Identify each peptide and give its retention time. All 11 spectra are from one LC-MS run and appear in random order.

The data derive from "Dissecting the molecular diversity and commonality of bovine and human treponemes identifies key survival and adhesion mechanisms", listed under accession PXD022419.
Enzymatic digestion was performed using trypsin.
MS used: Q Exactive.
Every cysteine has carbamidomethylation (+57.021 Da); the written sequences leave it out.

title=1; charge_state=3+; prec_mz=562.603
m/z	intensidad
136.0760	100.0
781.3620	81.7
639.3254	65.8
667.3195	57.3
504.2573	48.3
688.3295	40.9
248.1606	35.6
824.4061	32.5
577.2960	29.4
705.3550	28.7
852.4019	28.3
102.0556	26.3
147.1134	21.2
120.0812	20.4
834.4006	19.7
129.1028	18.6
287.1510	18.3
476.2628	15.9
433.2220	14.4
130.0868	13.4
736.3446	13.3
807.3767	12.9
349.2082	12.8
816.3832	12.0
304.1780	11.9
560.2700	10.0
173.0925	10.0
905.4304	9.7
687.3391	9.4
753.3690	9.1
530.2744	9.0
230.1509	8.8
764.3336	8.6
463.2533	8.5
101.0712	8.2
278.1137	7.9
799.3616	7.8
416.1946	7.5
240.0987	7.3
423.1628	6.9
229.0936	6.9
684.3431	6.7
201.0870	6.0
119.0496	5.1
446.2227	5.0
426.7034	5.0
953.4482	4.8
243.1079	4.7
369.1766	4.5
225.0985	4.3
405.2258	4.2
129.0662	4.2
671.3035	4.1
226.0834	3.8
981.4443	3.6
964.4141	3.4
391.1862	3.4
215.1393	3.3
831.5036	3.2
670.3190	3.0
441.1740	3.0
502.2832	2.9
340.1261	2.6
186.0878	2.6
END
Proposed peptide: FREAYNAEQNNTTK (prob. 99%)
Peak identities:
101.0712	imm. Q
102.0556	imm. E
120.0812	imm. F
129.1028	y1-H2O
130.0868	y1-NH3
136.0760	imm. Y
147.1134	y1
173.0925	int EA-CO
186.0878	int NA
201.0870	int EA
229.0936	int NN
230.1509	y2-H2O
243.1079	int QN
248.1606	y2
278.1137	int YN
287.1510	b2-NH3
304.1780	b2
349.2082	y3
391.1862	b6++
405.2258	a3
416.1946	b3-NH3
426.7034	b7++
433.2220	b3
446.2227	y4-NH3
463.2533	y4
476.2628	a4
504.2573	b4
560.2700	y5-NH3
577.2960	y5
639.3254	a5
667.3195	b5
687.3391	y6-H2O
688.3295	y6-NH3
705.3550	y6
753.3690	a6
764.3336	b6-NH3
781.3620	b6
816.3832	y7-H2O
824.4061	a7
834.4006	y7
852.4019	b7
905.4304	y8
953.4482	a8
964.4141	b8-NH3
981.4443	b8
RT (min): 21.3

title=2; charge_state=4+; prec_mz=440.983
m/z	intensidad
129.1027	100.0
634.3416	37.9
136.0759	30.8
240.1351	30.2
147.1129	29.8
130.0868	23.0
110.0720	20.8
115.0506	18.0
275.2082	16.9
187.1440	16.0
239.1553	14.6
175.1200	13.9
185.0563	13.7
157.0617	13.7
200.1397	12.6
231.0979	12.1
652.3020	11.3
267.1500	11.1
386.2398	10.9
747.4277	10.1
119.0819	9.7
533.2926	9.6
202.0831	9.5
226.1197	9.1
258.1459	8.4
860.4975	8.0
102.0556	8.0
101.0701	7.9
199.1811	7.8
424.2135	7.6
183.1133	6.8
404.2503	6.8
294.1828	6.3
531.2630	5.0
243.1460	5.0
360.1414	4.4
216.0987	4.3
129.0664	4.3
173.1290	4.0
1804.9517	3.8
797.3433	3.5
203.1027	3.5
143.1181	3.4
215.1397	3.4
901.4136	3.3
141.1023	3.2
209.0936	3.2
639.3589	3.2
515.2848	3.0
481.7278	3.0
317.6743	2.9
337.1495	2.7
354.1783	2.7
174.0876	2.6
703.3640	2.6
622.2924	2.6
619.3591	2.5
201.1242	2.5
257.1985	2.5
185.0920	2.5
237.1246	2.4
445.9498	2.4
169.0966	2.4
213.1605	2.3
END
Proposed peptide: SNDDQNKVLITEEKK (prob. 99%)
Peak identities:
101.0701	imm. Q
102.0556	imm. E
129.1027	y1-H2O
130.0868	y1-NH3
147.1129	y1
174.0876	a2
185.0563	b2-NH3
202.0831	b2
257.1985	y2-H2O
258.1459	y4-H2O++
267.1500	y4++
275.2082	y2
317.6743	y5++
360.1414	int TEE
386.2398	y3-H2O
404.2503	y3
515.2848	y4-H2O
533.2926	y4
634.3416	y5
747.4277	y6
RT (min): 21.8

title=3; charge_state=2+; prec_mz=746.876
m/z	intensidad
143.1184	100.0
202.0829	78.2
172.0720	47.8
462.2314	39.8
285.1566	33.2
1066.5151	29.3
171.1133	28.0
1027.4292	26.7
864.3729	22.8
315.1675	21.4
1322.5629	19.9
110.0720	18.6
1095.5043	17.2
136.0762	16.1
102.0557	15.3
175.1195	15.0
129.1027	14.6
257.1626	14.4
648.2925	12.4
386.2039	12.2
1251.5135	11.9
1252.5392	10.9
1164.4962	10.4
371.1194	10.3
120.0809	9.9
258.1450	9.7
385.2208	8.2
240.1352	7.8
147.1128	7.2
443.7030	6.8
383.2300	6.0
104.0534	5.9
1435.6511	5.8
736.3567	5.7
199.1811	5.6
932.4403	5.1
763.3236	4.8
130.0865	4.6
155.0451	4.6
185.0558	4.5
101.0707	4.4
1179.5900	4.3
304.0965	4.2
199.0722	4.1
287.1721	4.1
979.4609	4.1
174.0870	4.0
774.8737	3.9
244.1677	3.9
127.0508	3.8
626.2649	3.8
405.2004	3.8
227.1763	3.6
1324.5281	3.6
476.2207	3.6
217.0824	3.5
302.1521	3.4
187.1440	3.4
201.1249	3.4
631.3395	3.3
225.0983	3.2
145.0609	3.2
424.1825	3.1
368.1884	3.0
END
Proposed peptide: GNIIYWDEVQQK (prob. 99%)
Peak identities:
101.0707	imm. Q
102.0557	imm. E
129.1027	y1-H2O
130.0865	y1-NH3
136.0762	imm. Y
147.1128	y1
155.0451	b2-NH3
172.0720	b2
257.1626	a3
258.1450	y2-NH3
285.1566	b3
385.2208	y3-H2O
386.2039	y3-NH3
631.3395	y5
932.4403	y7
1095.5043	y8
RT (min): 51.5

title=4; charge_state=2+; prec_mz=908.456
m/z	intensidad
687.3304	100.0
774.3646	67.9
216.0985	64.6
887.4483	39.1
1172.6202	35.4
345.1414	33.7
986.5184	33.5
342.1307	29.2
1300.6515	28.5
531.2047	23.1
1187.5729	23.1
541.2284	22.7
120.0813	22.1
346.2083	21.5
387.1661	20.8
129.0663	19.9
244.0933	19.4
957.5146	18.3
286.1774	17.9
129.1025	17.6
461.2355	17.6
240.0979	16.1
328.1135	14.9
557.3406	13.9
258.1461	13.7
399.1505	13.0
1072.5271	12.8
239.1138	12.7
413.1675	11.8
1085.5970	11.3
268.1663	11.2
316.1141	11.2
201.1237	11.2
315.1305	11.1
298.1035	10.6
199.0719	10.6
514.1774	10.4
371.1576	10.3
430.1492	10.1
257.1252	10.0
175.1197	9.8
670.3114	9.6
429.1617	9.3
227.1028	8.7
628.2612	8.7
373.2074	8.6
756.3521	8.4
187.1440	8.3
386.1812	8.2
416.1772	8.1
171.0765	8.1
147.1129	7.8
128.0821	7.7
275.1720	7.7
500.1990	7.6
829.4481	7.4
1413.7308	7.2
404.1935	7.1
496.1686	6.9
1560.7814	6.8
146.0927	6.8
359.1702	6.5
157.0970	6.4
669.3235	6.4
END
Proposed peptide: TNEADISVVLSPEDAQK (prob. 99%)
Peak identities:
129.1025	y1-H2O
147.1129	y1
199.0719	b2-NH3
201.1237	int IS
216.0985	b2
227.1028	int PE
244.0933	int NE
258.1461	y2-NH3
268.1663	int SVV-H2O
275.1720	y2
286.1774	int SVV
298.1035	int EAD-H2O
315.1305	int NEA
316.1141	int EAD
328.1135	b3-NH3
342.1307	int PED
345.1414	b3
346.2083	y3
399.1505	b4-NH3
413.1675	int PEDA
416.1772	b4
429.1617	int SPED
461.2355	y4
514.1774	b5-NH3
531.2047	b5
541.2284	int PEDAQ
669.3235	y6-H2O
670.3114	y6-NH3
687.3304	y6
756.3521	y7-H2O
774.3646	y7
887.4483	y8
986.5184	y9
1172.6202	y11
RT (min): 51.0

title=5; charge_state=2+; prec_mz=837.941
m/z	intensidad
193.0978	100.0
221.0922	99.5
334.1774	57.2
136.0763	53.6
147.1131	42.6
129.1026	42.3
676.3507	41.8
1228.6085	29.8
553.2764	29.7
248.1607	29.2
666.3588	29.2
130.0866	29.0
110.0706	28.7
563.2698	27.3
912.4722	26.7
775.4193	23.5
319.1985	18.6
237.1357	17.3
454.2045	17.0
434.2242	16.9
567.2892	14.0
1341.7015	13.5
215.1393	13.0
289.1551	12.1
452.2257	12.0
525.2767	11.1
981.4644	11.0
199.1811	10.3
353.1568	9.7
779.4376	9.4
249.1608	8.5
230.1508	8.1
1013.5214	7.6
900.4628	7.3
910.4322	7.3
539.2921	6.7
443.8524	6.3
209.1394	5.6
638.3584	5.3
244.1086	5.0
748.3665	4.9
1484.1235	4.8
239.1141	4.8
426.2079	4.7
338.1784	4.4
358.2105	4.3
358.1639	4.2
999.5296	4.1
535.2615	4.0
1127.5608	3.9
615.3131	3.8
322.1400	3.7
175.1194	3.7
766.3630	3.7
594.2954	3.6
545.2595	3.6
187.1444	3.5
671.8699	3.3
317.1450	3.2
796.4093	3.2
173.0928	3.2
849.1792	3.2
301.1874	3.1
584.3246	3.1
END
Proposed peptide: GYILTNTHVIEDATK (prob. 99%)
Peak identities:
110.0706	imm. H
129.1026	y1-H2O
130.0866	y1-NH3
136.0763	imm. Y
147.1131	y1
173.0928	int AT
187.1444	int LT-CO
193.0978	a2
209.1394	int HV-CO
215.1393	int LT
221.0922	b2
230.1508	y2-H2O
237.1357	int HV
239.1141	int TH
248.1607	y2
301.1874	y3-H2O
317.1450	int TNT
319.1985	y3
334.1774	b3
353.1568	int NTH
358.1639	int IED
434.2242	y4
452.2257	int NTHV
454.2045	int TNTH
545.2595	y5-H2O
563.2698	y5
676.3507	y6
775.4193	y7
900.4628	b8
912.4722	y8
999.5296	b9
1013.5214	y9
1127.5608	y10
1228.6085	y11
1341.7015	y12
RT (min): 43.6

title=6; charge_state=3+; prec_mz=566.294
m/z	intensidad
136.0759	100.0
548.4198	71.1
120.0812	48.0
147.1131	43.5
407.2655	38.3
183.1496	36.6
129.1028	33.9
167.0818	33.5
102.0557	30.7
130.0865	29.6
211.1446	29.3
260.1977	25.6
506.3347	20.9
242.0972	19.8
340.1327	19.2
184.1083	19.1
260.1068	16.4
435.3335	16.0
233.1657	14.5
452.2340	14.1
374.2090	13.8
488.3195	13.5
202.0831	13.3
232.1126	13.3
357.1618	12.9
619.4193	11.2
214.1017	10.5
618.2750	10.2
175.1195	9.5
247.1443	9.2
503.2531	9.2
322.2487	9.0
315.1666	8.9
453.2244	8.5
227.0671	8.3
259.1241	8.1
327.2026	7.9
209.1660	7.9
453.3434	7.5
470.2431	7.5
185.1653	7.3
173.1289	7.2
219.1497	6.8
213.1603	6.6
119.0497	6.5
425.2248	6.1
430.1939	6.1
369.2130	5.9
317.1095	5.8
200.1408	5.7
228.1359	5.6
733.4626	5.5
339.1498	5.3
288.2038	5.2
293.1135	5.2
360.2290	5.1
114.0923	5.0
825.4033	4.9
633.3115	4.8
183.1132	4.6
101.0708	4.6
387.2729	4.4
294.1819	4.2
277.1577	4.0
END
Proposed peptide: QMPLYEDSNLVFLK (prob. 99%)
Peak identities:
101.0708	a1
102.0557	imm. E
120.0812	imm. F
129.1028	y1-H2O
130.0865	y1-NH3
136.0759	imm. Y
147.1131	y1
183.1496	int PL-CO
185.1653	int LV-CO
200.1408	int NL-CO
202.0831	int SN
211.1446	int PL
213.1603	int LV
219.1497	int VF-CO
228.1359	int NL
232.1126	a2
242.0972	b2-H2O
247.1443	int VF
260.1068	b2
260.1977	y2
277.1577	int LY
293.1135	int YE
315.1666	int SNL
317.1095	int DSN
327.2026	int NLV
339.1498	b3-H2O
340.1327	b3-NH3
357.1618	b3
360.2290	int LVF
374.2090	int PLY
407.2655	y3
430.1939	int DSNL
452.2340	b4-H2O
470.2431	b4
503.2531	int PLYE
506.3347	y4
618.2750	int PLYED
619.4193	y5
633.3115	b5
733.4626	y6
RT (min): 65.8

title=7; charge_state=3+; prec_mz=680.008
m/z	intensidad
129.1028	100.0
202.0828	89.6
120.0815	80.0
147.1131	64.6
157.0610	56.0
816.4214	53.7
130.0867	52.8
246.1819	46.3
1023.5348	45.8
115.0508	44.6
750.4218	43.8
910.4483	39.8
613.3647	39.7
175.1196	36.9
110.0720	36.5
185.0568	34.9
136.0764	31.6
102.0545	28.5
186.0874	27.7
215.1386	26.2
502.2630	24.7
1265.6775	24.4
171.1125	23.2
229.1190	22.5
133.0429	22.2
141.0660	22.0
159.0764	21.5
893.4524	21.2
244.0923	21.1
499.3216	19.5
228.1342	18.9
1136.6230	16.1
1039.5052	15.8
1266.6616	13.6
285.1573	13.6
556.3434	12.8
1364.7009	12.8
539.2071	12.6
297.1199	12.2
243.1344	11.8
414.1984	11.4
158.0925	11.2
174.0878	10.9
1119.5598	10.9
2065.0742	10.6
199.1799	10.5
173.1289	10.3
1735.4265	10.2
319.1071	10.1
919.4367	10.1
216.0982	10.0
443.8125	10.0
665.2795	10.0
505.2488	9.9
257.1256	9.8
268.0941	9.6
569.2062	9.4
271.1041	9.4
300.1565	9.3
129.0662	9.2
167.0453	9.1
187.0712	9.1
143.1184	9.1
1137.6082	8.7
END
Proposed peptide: SNTGENAVEILCHGGPGVVK (prob. 99%)
Peak identities:
102.0545	imm. E
110.0720	imm. H
129.1028	y1-H2O
130.0867	y1-NH3
133.0429	imm. C(cam)
147.1131	y1
173.1289	y3++
174.0878	a2
185.0568	b2-NH3
202.0828	b2
246.1819	y2
285.1573	int NAV
300.1565	int AVE
414.1984	int ENAV
499.3216	y5
556.3434	y6
613.3647	y7
750.4218	y8
910.4483	y9
1023.5348	y10
1136.6230	y11
1265.6775	y12
RT (min): 45.9

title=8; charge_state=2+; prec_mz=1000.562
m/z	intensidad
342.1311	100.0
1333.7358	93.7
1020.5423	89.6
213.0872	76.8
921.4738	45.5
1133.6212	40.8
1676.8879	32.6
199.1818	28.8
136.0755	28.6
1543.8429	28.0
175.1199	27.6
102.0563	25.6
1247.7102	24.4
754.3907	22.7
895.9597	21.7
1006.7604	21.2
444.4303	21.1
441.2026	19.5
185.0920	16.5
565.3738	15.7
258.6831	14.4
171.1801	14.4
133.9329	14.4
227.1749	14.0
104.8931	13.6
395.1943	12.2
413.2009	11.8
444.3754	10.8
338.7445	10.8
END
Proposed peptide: LLPDEVSLLVNYLEVQR (prob. 99%)
Peak identities:
136.0755	imm. Y
175.1199	y1
185.0920	int PD-CO
199.1818	a2
213.0872	int PD
227.1749	b2
754.3907	b7
921.4738	y7
1020.5423	y8
1133.6212	y9
1333.7358	y11
1543.8429	y13-H2O
1676.8879	y14
RT (min): 88.2

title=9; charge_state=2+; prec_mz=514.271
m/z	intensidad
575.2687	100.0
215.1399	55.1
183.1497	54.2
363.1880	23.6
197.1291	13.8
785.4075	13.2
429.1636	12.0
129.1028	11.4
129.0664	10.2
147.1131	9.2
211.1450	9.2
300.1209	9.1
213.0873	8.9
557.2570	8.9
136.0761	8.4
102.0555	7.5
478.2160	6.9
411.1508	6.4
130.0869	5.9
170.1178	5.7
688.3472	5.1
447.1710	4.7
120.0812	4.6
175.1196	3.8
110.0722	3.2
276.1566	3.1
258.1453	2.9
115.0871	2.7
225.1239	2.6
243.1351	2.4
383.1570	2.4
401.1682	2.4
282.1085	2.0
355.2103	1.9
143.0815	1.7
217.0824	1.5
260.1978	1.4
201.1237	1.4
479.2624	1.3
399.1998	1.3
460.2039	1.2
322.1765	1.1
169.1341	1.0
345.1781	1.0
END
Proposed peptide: EIPIPDSEK (prob. 99%)
Peak identities:
102.0555	a1
129.1028	y1-H2O
130.0869	y1-NH3
147.1131	y1
183.1497	int IP-CO
211.1450	int IP
213.0873	int PD
215.1399	a2
217.0824	int SE
225.1239	b2-H2O
243.1351	b2
258.1453	y2-H2O
276.1566	y2
282.1085	int PDS-H2O
300.1209	int PDS
322.1765	b3-H2O
345.1781	y3-H2O
363.1880	y3
429.1636	int PDSE
460.2039	y4-H2O
478.2160	y4
557.2570	y5-H2O
575.2687	y5
688.3472	y6
785.4075	y7
RT (min): 35.2

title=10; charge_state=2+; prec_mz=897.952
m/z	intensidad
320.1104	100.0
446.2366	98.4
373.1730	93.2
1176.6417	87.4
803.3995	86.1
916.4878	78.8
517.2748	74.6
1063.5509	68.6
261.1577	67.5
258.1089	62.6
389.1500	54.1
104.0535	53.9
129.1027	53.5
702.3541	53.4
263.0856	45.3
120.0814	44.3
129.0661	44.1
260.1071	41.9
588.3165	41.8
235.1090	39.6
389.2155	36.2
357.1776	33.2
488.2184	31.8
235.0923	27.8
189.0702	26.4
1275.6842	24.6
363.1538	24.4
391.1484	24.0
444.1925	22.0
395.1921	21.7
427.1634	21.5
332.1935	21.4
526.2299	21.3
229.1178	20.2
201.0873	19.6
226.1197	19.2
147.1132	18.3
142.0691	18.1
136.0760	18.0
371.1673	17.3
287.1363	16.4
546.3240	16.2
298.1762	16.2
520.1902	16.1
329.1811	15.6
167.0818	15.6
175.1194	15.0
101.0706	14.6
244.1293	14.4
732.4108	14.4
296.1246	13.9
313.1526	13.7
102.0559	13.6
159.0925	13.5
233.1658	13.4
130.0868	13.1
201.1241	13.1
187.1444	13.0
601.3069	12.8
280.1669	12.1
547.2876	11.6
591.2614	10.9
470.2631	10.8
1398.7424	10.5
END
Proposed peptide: MMGAEVLFLTNAAGGANK (prob. 99%)
Peak identities:
101.0706	int GA-CO
102.0559	imm. E
104.0535	imm. M
120.0814	imm. F
129.0661	int GA
129.1027	y1-H2O
130.0868	y1-NH3
147.1132	y1
189.0702	int MG
201.0873	int AE
201.1241	int EV-CO
229.1178	int EV
235.0923	a2
244.1293	y2-NH3
258.1089	int GAE
260.1071	int MGA
261.1577	y2
263.0856	b2
287.1363	int TNA
320.1104	b3
329.1811	int LTN
332.1935	y3
357.1776	int GAEV
363.1538	a4
389.1500	int MGAE
389.2155	y4
391.1484	b4
446.2366	y5
517.2748	y6
520.1902	b5
588.3165	y7
702.3541	y8
803.3995	y9
916.4878	y10
1063.5509	y11
1176.6417	y12
RT (min): 65.5

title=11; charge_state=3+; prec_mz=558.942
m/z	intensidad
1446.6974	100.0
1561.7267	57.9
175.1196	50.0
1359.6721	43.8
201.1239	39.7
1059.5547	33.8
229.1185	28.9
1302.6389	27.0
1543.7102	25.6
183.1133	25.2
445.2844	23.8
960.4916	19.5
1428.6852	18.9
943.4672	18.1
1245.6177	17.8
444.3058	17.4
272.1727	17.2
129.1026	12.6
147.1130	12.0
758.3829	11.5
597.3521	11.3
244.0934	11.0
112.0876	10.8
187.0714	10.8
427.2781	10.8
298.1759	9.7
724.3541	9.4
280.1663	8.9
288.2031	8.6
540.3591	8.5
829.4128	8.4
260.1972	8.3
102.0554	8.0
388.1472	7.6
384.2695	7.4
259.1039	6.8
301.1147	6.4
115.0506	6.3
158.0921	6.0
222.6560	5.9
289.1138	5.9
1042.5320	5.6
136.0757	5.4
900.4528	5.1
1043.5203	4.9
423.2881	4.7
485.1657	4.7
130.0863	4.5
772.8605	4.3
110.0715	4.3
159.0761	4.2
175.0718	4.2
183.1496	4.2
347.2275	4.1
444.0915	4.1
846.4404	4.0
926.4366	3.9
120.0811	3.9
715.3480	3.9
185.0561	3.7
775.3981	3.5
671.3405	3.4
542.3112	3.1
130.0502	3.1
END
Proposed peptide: IDSGGGEVNASEDIRR (prob. 99%)
Peak identities:
102.0554	imm. E
112.0876	imm. R-NH3
115.0506	int GG
158.0921	y1-NH3
159.0761	int AS
175.1196	y1
187.0714	int GE
201.1239	a2
222.6560	y3++
229.1185	b2
244.0934	int GGE
259.1039	int SGGG
280.1663	y4++
301.1147	int GGGE
427.2781	y3-NH3
444.3058	y3
542.3112	y4-NH3
671.3405	y5-NH3
715.3480	y14-NH3++
758.3829	y6-NH3
772.8605	y15-NH3++
775.3981	y6
829.4128	y7-NH3
846.4404	y7
943.4672	y8-NH3
960.4916	y8
1042.5320	y9-NH3
1059.5547	y9
1245.6177	y11
1302.6389	y12
1359.6721	y13
1428.6852	y14-H2O
1446.6974	y14
1543.7102	y15-H2O
1561.7267	y15
RT (min): 27.2